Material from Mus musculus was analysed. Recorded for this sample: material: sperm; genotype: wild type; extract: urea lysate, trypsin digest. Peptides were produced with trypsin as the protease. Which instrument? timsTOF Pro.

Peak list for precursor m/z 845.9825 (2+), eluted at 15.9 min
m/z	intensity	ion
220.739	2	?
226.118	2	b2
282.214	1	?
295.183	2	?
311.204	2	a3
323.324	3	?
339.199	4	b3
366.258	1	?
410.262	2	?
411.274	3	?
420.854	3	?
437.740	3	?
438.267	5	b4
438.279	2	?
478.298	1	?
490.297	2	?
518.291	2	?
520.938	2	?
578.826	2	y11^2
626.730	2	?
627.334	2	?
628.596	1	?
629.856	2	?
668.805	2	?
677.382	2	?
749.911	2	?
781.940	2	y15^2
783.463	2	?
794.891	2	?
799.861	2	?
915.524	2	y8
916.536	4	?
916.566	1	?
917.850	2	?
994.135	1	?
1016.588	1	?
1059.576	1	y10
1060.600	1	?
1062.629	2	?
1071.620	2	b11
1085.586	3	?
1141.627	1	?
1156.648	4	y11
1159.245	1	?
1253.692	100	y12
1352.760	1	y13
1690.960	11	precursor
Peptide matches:
- [Carbamidomethyl]-APLVPPGSPVVNALFR (weak, 40%)
Neutral mass: 1689.950 Da